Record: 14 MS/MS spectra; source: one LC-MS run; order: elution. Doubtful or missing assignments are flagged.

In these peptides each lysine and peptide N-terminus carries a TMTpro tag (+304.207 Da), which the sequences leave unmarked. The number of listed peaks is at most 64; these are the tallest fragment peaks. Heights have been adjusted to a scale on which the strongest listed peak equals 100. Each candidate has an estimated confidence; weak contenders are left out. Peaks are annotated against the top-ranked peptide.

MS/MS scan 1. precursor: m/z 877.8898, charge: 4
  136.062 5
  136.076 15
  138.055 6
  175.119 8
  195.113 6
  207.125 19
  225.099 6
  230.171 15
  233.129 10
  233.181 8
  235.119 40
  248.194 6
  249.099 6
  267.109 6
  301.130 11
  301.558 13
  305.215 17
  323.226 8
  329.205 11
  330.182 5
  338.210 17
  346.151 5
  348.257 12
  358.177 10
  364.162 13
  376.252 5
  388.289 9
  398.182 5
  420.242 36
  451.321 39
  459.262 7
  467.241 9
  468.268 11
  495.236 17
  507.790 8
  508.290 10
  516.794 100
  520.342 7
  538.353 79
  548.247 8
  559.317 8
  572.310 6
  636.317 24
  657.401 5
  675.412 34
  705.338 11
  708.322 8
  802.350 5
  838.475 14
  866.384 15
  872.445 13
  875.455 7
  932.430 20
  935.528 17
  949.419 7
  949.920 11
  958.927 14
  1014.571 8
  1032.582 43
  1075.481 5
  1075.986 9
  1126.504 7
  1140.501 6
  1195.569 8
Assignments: 451.321 y1+ | 538.353 y2+ | 675.412 y3+ | 338.210 y3++ | 838.475 y4+ | 935.528 y5+ | 468.268 y5++ | 1032.582 y6+ | 516.794 y6++ | 420.242 b1+ | 636.317 b3+ | 520.342 y2-H2O+ | 657.401 y3-H2O+ | 329.205 y3-H2O++ | 459.262 y5-H2O++ | 1014.571 y6-H2O+ | 507.790 y6-H2O++ | 572.310 y7-H2O++ | 705.338 b4-H3PO4+ | 195.113 internal-PP | 207.125 internal-PH-CO | 225.099 internal-HS | 235.119 internal-PH | 249.099 internal-HE-H2O | 267.109 internal-HE | 301.130 internal-YH | 346.151 internal-PHE-H2O | 358.177 internal-PPY | 364.162 internal-PHE | 398.182 internal-PYH | 495.236 internal-PPYH | 548.247 internal-PSPHE | 136.076 immonium Y | 305.215 whole tag | 508.290 y6-H2O++ isotope
Top candidate: DTDS(ph)TGS(ph)PDRDGMQPSPHEPPYHSK as its M+2 isotope
How sure: very weak, 25%
Close rivals: DTDS(ph)TGSPDRDGMQPS(ph)PHEPPYHSK as its M+2 isotope - very weak, 25%; DTDSTGS(ph)PDRDGMQPS(ph)PHEPPYHSK as its M+2 isotope - very weak, 20%; DTDST(ph)GSPDRDGMQPS(ph)PHEPPYHSK as its M+2 isotope - very weak, 5%; something unlisted - very weak, 25%
The fragments leave the site open.
Precursor neutral mass: 3507.530 Da (M+2 peak)

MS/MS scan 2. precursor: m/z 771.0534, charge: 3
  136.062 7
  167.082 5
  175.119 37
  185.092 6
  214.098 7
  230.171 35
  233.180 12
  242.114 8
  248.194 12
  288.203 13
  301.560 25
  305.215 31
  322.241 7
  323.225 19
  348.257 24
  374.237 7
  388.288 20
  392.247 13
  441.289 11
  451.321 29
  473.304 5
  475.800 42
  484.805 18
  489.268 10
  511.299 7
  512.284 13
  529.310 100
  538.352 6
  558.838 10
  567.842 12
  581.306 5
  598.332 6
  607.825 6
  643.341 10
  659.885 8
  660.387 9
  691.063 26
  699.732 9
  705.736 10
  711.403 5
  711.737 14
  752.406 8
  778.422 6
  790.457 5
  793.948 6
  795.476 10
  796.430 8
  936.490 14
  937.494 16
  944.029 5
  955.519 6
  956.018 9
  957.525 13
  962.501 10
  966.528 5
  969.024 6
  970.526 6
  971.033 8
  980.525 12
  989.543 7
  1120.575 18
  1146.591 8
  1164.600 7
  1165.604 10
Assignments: 175.119 y1+ | 288.203 y2+ | 529.310 y5+ | 392.247 b1+ | 441.289 b3++ | 511.299 y5-H2O+ | 512.284 y5-NH3+ | 598.332 y6-H3PO4+ | 796.430 y8-H3PO4+ | 980.525 y10-H3PO4+ | 1164.600 y12-H3PO4+ | 475.800 b4-H3PO4++ | 567.842 b6-H3PO4++ | 607.825 b6-H2O++ | 659.885 b8-H3PO4++ | 242.114 internal-PGS | 305.215 whole tag | 660.387 b8-H3PO4++ isotope | 1165.604 y12-H3PO4+ isotope
Top candidate: SGKS(ph)PSPSPTS(ph)PGSLR as its M+1 isotope
How sure: moderate, 80%
Close rivals: SGKSPS(ph)PSPTS(ph)PGSLR as its M+1 isotope - very weak, 10%
The fragments leave the site open.
Precursor neutral mass: 2310.138 Da (M+1 peak)

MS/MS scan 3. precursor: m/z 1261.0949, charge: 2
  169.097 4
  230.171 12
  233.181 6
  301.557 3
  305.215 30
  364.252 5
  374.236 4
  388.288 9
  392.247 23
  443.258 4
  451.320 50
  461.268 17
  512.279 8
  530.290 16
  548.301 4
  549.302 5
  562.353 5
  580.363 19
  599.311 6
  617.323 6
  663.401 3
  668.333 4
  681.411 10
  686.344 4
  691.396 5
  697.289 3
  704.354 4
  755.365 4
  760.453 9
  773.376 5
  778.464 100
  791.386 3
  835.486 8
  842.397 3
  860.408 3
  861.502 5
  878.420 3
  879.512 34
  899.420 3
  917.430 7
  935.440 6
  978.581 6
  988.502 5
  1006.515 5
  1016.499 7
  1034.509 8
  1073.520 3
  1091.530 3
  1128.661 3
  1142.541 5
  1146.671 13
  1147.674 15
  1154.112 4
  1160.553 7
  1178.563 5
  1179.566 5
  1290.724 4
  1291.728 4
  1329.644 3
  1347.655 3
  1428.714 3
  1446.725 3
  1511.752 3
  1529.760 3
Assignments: 451.320 y1+ | 580.363 y2+ | 681.411 y3+ | 778.464 y4+ | 879.512 y5+ | 978.581 y6+ | 1146.671 y8+ | 1290.724 y10+ | 392.247 b1+ | 562.353 y2-H2O+ | 663.401 y3-H2O+ | 760.453 y4-H2O+ | 861.502 y5-H2O+ | 1128.661 y8-H2O+ | 461.268 b2-H3PO4+ | 548.301 b3-H3PO4+ | 364.252 a1+ | 169.097 internal-PA | 305.215 whole tag | 549.302 b3-H3PO4+ isotope | 1147.674 y8+ isotope | 1291.728 y10+ isotope
Top candidate: SS(ph)SSSSS(ph)GVGSPAVTPTEK as its M+1 isotope
How sure: very weak, 10%
Close rivals: SS(ph)SSSS(ph)SGVGSPAVTPTEK as its M+1 isotope - very weak, 10%; SS(ph)SS(ph)SSSGVGSPAVTPTEK as its M+1 isotope - very weak, 10%; SS(ph)SSS(ph)SSGVGSPAVTPTEK as its M+1 isotope - very weak, 10%; something unlisted - weak, 60%
The fragments leave the site open.
Precursor neutral mass: 2520.175 Da (M+1 peak)

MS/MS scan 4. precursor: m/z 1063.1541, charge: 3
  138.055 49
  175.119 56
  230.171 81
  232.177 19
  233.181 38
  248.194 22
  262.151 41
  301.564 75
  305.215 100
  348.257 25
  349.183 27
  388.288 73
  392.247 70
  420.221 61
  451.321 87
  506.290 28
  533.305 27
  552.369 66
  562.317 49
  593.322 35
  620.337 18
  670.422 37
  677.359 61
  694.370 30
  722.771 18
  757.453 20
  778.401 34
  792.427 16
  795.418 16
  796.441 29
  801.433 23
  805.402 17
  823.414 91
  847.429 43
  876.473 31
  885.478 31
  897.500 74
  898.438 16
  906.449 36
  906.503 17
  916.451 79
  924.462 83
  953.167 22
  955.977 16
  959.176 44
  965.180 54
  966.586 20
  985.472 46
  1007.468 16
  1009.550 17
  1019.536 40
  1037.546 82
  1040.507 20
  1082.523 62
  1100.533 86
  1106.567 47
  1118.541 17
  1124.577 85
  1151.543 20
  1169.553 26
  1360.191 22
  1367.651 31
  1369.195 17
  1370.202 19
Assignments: 175.119 y1+ | 262.151 y2+ | 349.183 y3+ | 420.221 y4+ | 533.305 y5+ | 620.337 y6+ | 677.359 y7+ | 778.401 y8+ | 392.247 b1+ | 506.290 b2+ | 593.322 b3+ | 694.370 b4+ | 823.414 b5+ | 924.462 b6+ | 1037.546 b7+ | 1124.577 b8+ | 847.429 y9-H3PO4+ | 805.402 b5-H2O+ | 906.449 b6-H2O+ | 1019.536 b7-H2O+ | 1106.567 b8-H2O+ | 897.500 b12-H3PO4++ | 795.418 a5+ | 1009.550 a7+ | 305.215 whole tag
Top candidate: SNSTETLSPAKS(ph)PSS(ph)S(ph)TGSIASSR
How sure: weak, 55%
Close rivals: SNSTETLSPAKS(ph)PS(ph)SS(ph)TGSIASSR - very weak, 25%; SNSTETLSPAKSPS(ph)S(ph)S(ph)TGSIASSR - very weak, 10%; SNSTETLSPAKS(ph)PS(ph)S(ph)STGSIASSR - very weak, 5%
The fragments leave the site open.
Precursor neutral mass: 3186.440 Da

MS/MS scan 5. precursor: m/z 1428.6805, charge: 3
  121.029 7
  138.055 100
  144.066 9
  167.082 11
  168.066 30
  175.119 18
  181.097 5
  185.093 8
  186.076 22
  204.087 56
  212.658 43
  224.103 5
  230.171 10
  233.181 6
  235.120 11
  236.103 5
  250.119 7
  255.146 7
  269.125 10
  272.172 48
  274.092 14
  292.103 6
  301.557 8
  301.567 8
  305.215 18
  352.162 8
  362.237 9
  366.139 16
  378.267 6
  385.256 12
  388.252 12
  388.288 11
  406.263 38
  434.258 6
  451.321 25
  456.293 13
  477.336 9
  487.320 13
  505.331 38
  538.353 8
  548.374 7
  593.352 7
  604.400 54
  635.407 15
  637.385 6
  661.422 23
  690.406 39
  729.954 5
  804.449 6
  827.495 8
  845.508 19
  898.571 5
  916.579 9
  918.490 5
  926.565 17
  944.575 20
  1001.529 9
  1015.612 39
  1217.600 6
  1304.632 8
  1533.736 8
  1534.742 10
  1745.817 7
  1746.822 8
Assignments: 175.119 y1+ | 272.172 y2+ | 385.256 y3+ | 456.293 y4+ | 593.352 y5+ | 690.406 y6+ | 804.449 y7+ | 918.490 y8+ | 406.263 b1+ | 505.331 b2+ | 604.400 b3+ | 661.422 b4+ | 845.508 b6+ | 944.575 b7+ | 1015.612 b8+ | 255.146 y2-NH3+ | 1001.529 y9-CH4SO+ | 1217.600 y11-CH4SO+ | 1304.632 y12-CH4SO+ | 1533.736 y15-CH4SO+ | 1745.817 y17-CH4SO+ | 487.320 b2-H2O+ | 827.495 b6-H2O+ | 926.565 b7-H2O+ | 378.267 a1+ | 477.336 a2+ | 916.579 a7+ | 167.082 internal-PS-H2O | 185.093 internal-PS | 235.120 internal-PH | 269.125 internal-PGN | 305.215 whole tag | 1534.742 y15-CH4SO+ isotope | 1746.822 y17-CH4SO+ isotope
Top candidate: TVVGPSVAPGNTAPS(ph)PSSPTSPTPDGTASSEM(ox)NNPHAIPR as its M+1 isotope
How sure: very weak, 15%
Close rivals: TVVGPSVAPGNTAPSPSS(ph)PTSPTPDGTASSEM(ox)NNPHAIPR as its M+1 isotope - very weak, 10%; TVVGPSVAPGNTAPSPSSPTS(ph)PTPDGTASSEM(ox)NNPHAIPR as its M+1 isotope - very weak, 10%; TVVGPSVAPGNTAPSPSSPTSPTPDGTASS(ph)EM(ox)NNPHAIPR as its M+1 isotope - very weak, 10%; something unlisted - weak, 55%
The fragments leave the site open.
Precursor neutral mass: 4283.020 Da (M+1 peak)

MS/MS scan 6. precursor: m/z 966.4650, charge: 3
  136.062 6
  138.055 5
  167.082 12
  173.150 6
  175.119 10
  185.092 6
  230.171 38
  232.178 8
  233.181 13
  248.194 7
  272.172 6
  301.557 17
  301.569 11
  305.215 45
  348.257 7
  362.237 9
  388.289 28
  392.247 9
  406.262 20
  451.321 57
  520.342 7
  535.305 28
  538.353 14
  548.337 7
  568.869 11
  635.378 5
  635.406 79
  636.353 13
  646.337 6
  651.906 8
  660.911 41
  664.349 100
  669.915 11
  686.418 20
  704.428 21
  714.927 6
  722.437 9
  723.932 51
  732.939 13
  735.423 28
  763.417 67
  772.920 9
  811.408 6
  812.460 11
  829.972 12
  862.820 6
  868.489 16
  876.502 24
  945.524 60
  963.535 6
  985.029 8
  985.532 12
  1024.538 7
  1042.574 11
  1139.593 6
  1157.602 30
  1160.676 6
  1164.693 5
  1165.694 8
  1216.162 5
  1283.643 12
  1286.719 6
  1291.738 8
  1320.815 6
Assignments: 451.321 y1+ | 538.353 y2+ | 635.406 y3+ | 406.262 b1+ | 535.305 b2+ | 664.349 b3+ | 763.417 b4+ | 876.502 b5+ | 520.342 y2-H2O+ | 704.428 y4-H3PO4+ | 568.869 y5-H3PO4++ | 1320.815 y7-H3PO4+ | 660.911 y7-H3PO4++ | 772.920 y9-H3PO4++ | 646.337 b3-H2O+ | 945.524 b6-H3PO4+ | 1042.574 b7-H3PO4+ | 1157.602 b8-H3PO4+ | 636.353 a3+ | 735.423 a4+ | 167.082 internal-PS-H2O | 185.092 internal-PS | 305.215 whole tag
Top candidate: TEEVLS(ph)PDGS(ph)PSKS(ph)PSK
How sure: strong, 85%
Close rivals: TEEVLS(ph)PDGS(ph)PS(ph)KSPSK - very weak, 10%
The fragments leave the site open.
Molecular formula: C97[13C]21H199N22[15N]6O48P3
Precursor error: +0.0 ppm
Bond coverage: 8 of 16
Precursor neutral mass: 2896.373 Da
Order taken from the database: S6-S14

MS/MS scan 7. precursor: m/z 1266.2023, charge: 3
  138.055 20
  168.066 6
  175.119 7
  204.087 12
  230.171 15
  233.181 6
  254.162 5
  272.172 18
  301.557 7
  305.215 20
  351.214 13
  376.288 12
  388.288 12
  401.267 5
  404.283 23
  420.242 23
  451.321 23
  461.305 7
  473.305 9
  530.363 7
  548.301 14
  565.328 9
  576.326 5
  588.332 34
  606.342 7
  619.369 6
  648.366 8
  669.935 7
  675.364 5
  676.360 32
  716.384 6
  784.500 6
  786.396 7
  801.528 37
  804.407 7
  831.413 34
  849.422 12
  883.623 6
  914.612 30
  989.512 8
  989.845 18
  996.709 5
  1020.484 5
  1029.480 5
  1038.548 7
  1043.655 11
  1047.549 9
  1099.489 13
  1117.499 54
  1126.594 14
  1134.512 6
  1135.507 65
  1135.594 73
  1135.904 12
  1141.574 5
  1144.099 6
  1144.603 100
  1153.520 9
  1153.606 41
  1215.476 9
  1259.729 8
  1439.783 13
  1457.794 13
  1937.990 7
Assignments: 175.119 y1+ | 272.172 y2+ | 801.528 y4+ | 401.267 y4++ | 914.612 y5+ | 1043.655 y6+ | 1259.729 y8+ | 404.283 b1+ | 606.342 b3+ | 254.162 y2-H2O+ | 784.500 y4-NH3+ | 1457.794 y10-H3PO4+ | 473.305 b2-H2O+ | 588.332 b3-H2O+ | 675.364 b4-H3PO4+ | 804.407 b5-H3PO4+ | 1215.476 b8-H3PO4+ | 376.288 a1+ | 351.214 internal-PPR | 576.326 internal-PPRPQ | 305.215 whole tag
Top candidate: VSDS(ph)ES(ph)EDPPRPQAS(ph)DS(ph)ESEELPKPR
How sure: very weak, 30%
Close rivals: something unlisted - moderate, 70%
Precursor neutral mass: 3795.585 Da

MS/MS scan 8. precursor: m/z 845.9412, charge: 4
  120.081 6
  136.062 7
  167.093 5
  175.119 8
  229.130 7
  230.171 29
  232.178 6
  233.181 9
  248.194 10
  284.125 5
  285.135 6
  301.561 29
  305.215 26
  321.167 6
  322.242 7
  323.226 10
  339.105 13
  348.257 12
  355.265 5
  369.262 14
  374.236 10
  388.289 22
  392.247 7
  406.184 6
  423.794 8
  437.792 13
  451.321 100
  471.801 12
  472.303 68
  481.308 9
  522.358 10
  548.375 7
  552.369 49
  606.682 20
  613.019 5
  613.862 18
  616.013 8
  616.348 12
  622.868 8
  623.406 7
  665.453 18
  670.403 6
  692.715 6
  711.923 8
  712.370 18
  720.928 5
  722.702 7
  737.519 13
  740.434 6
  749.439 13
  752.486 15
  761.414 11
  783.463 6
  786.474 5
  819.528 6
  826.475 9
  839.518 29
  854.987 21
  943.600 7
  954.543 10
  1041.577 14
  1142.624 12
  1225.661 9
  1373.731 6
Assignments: 451.321 y1+ | 552.369 y2+ | 665.453 y3+ | 752.486 y4+ | 839.518 y5+ | 954.543 y6+ | 1142.624 y8+ | 737.519 b1+ | 369.262 b1++ | 437.792 b2++ | 1041.577 b3+ | 1225.661 y9-CH4SO+ | 943.600 b3-H3PO4+ | 472.303 b3-H3PO4++ | 613.862 b6-H3PO4++ | 670.403 b7-H3PO4++ | 720.928 b8-H3PO4++ | 749.439 b9-H3PO4++ | 826.475 b11-H3PO4++ | 854.987 b12-H3PO4++ | 284.125 internal-PGE | 285.135 internal-HF | 120.081 immonium F | 305.215 whole tag
Top candidate: KHS(ph)PGEITGPGGHFM(ox)TSDSSLTK as its M+1 isotope
How sure: very strong, 99%
Close rivals: n/a
Molecular formula: C125[13C]21H235N32[15N]6O48PS
Bond coverage: 10 of 22
Precursor neutral mass: 3379.736 Da (M+1 peak)
Order taken from the database: P4-M15, T16-S17

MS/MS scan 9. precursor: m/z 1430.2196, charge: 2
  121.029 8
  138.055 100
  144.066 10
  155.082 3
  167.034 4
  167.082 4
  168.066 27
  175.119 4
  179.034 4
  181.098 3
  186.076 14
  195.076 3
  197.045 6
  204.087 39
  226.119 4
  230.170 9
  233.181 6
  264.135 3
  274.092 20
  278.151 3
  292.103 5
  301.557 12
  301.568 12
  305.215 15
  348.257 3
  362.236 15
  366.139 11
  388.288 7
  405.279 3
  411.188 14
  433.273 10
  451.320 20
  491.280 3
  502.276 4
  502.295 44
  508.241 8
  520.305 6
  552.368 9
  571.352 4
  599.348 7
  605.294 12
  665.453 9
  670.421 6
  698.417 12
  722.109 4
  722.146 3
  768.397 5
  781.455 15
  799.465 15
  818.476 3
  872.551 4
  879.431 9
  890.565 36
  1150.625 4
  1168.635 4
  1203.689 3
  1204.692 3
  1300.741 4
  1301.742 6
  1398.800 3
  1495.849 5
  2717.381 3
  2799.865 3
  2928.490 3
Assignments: 451.320 y1+ | 552.368 y2+ | 665.453 y3+ | 890.565 y5+ | 1203.689 y8+ | 1300.741 y9+ | 362.236 b1+ | 433.273 b2+ | 872.551 y5-H2O+ | 502.295 b3-H3PO4+ | 599.348 b4-H3PO4+ | 698.417 b5-H3PO4+ | 799.465 b6-H3PO4+ | 879.431 b6-H2O+ | 405.279 a2+ | 411.188 internal-PPTD | 508.241 internal-PPPTD | 605.294 internal-PPPPTD | 305.215 whole tag | 1204.692 y8+ isotope | 1301.742 y9+ isotope
Top candidate: GAS(ph)PVTPSTT(ph)PPPPTDPQLTK as its M+2 isotope
How sure: moderate, 65%
Close rivals: GAS(ph)PVTPST(ph)TPPPPTDPQLTK as its M+2 isotope - very weak, 15%; GAS(ph)PVTPS(ph)TTPPPPTDPQLTK as its M+2 isotope - very weak, 10%
The fragments leave the site open.
Precursor neutral mass: 2858.425 Da (M+2 peak)

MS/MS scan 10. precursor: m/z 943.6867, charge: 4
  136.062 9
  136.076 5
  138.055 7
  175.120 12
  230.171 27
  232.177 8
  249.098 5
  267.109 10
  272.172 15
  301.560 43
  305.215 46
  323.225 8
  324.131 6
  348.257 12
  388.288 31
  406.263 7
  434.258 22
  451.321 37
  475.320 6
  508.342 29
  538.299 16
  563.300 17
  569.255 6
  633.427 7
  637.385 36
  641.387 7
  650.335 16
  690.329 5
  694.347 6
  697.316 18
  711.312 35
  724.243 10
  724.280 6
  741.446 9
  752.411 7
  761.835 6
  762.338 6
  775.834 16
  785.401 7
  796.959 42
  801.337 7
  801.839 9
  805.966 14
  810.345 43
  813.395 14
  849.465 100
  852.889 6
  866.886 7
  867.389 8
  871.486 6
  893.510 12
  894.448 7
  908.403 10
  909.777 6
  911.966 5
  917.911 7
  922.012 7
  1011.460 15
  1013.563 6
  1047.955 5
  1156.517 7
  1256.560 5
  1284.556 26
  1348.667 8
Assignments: 451.321 y1+ | 508.342 y2+ | 637.385 y3+ | 752.411 y4+ | 849.465 y5+ | 641.387 y6++ | 741.446 y8++ | 805.966 y9++ | 871.486 y10++ | 922.012 y11++ | 434.258 b1+ | 563.300 b2+ | 650.335 b3+ | 813.395 b4+ | 796.959 y9-H2O++ | 1011.460 b6-H3PO4+ | 1284.556 b9-H3PO4+ | 711.312 b10-H3PO4++ | 775.834 b11-H3PO4++ | 406.263 a1+ | 785.401 a4+ | 249.098 internal-EH-H2O | 267.109 internal-EH | 324.131 internal-GEH | 633.427 internal-SLK | 136.076 immonium Y | 305.215 whole tag
Top candidate: EESYES(ph)SGEHES(ph)LTMESLKPDEGK as its M+1 isotope
How sure: weak, 55%
Close rivals: EESYESS(ph)GEHES(ph)LTMESLKPDEGK as its M+1 isotope - very weak, 30%; EESYES(ph)SGEHESLT(ph)MESLKPDEGK as its M+1 isotope - very weak, 10%; EESYESS(ph)GEHESLT(ph)MESLKPDEGK as its M+1 isotope - very weak, 5%
The fragments leave the site open.
Precursor neutral mass: 3770.718 Da (M+1 peak)

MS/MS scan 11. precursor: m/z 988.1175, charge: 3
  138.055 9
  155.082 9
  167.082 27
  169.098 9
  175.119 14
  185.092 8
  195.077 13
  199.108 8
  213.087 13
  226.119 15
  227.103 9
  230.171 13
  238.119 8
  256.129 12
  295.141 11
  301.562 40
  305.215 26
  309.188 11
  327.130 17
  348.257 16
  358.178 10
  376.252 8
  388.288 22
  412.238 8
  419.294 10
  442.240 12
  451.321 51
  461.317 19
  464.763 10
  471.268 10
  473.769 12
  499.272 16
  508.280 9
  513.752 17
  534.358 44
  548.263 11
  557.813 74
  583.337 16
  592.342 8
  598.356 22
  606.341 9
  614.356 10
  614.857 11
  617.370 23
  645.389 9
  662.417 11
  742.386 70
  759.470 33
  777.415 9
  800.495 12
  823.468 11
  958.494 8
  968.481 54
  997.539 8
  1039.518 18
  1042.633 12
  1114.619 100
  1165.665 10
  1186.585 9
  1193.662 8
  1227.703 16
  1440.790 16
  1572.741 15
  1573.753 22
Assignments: 175.119 y1+ | 471.268 y5+ | 742.386 y8+ | 968.481 y10+ | 1039.518 y11+ | 1186.585 y12+ | 1572.741 y16+ | 358.178 b3++ | 513.752 b6++ | 617.370 b3-H3PO4+ | 309.188 b3-H3PO4++ | 464.763 b6-H3PO4++ | 548.263 b7-H3PO4++ | 226.119 internal-PGA | 238.119 internal-PAS-H2O | 256.129 internal-PAS | 305.215 whole tag | 1573.753 y16+ isotope
Top candidate: SRS(ph)PVDS(ph)PVPASMFAPEPSSPGAAR as its M+1 isotope
How sure: weak, 55%
Close rivals: SRS(ph)PVDSPVPAS(ph)MFAPEPSSPGAAR as its M+1 isotope - very weak, 15%; S(ph)RSPVDS(ph)PVPASMFAPEPSSPGAAR as its M+1 isotope - very weak, 10%; something unlisted - very weak, 20%
The fragments leave the site open.
Precursor neutral mass: 2961.331 Da (M+1 peak)

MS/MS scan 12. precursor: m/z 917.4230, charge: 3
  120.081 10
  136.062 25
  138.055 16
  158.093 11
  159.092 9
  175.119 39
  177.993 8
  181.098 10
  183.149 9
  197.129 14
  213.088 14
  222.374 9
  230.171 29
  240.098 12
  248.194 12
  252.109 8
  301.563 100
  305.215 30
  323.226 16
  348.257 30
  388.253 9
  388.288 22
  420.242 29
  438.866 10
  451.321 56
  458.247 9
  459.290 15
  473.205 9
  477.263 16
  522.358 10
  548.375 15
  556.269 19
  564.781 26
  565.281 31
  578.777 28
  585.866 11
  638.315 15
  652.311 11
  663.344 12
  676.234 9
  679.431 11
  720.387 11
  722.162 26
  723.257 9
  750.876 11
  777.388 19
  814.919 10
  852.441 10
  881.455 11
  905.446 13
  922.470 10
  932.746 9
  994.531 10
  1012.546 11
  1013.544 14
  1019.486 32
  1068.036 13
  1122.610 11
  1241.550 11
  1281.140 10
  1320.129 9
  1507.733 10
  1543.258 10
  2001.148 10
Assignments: 175.119 y1+ | 420.242 b1+ | 477.263 b2+ | 663.344 b3+ | 777.388 b4+ | 905.446 b5+ | 1019.486 b6+ | 578.777 b7++ | 652.311 b8++ | 158.093 y1-NH3+ | 120.081 immonium F | 159.092 immonium W | 305.215 whole tag
Top candidate: DGWNQNHFIT(ph)PVS(ph)TLERDR as its M+1 isotope
How sure: weak, 40%
Close rivals: DGWNQNHFIT(ph)PVST(ph)LERDR as its M+1 isotope - very weak, 25%; DGWNQNHFITPVS(ph)T(ph)LERDR as its M+1 isotope - very weak, 25%
The fragments leave the site open.
Precursor neutral mass: 2749.247 Da (M+1 peak)

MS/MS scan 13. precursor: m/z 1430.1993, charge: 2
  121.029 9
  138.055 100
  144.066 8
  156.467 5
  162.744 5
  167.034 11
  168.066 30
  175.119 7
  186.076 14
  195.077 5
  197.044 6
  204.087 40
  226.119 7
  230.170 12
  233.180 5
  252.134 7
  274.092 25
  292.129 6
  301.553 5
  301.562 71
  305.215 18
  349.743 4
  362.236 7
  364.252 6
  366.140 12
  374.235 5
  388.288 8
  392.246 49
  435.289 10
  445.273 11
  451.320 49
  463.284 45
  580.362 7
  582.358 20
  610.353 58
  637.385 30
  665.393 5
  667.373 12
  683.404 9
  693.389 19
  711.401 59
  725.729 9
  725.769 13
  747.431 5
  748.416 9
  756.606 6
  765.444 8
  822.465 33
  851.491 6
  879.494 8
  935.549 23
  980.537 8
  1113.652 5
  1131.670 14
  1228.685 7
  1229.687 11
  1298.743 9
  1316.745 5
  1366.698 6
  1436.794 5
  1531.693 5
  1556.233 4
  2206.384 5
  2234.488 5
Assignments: 451.320 y1+ | 580.362 y2+ | 637.385 y3+ | 765.444 y4+ | 822.465 y5+ | 935.549 y6+ | 1131.670 y8+ | 392.246 b1+ | 463.284 b2+ | 610.353 b3+ | 711.401 b4+ | 879.494 b6+ | 980.537 b7+ | 747.431 y4-H2O+ | 748.416 y4-NH3+ | 1113.652 y8-H2O+ | 445.273 b2-H2O+ | 693.389 b4-H2O+ | 364.252 a1+ | 435.289 a2+ | 582.358 a3+ | 683.404 a4+ | 851.491 a6+ | 305.215 whole tag
Top candidate: SAFTPATATGSS(ph)PS(ph)PVLGQGEK as its M+1 isotope
How sure: weak, 40%
Close rivals: SAFTPATAT(ph)GSSPS(ph)PVLGQGEK as its M+1 isotope - very weak, 25%; SAFTPATATGS(ph)SPS(ph)PVLGQGEK as its M+1 isotope - very weak, 10%; SAFTPATAT(ph)GSS(ph)PSPVLGQGEK as its M+1 isotope - very weak, 10%; something unlisted - very weak, 15%
The fragments leave the site open.
Precursor neutral mass: 2858.384 Da (M+1 peak)

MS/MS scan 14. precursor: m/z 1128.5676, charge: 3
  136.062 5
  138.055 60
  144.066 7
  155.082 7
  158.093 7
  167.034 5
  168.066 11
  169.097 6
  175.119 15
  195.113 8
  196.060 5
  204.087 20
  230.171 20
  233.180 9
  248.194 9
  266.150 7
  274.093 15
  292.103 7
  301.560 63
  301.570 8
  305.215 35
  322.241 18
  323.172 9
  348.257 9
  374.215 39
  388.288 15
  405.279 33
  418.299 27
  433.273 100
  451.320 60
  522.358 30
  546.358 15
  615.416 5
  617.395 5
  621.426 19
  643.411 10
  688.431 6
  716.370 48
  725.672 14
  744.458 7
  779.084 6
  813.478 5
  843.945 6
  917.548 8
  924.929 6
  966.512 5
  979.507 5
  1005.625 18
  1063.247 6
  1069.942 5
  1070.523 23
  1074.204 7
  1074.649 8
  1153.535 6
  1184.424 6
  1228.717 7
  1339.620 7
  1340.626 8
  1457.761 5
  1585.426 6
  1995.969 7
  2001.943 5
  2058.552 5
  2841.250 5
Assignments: 451.320 y1+ | 522.358 y2+ | 621.426 y3+ | 1005.625 y7+ | 979.507 y16++ | 433.273 b1+ | 643.411 b3+ | 744.458 b4+ | 1074.649 y8-H3PO4+ | 1228.717 y10-H3PO4+ | 813.478 b5-H3PO4+ | 405.279 a1+ | 615.416 a3+ | 305.215 whole tag
Top candidate: QPLTS(ph)PGSVSSSRDSSVPGS(ph)PSSIVAK as its M+1 isotope
How sure: weak, 60%
Close rivals: something unlisted - weak, 40%
Precursor neutral mass: 3382.681 Da (M+1 peak)

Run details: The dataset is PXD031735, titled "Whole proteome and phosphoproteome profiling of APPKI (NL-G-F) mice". Source species: Mus musculus. Sample details: material: brain. Digest: trypsin. Which instrument and fragmentation? Q Exactive HF and HCD.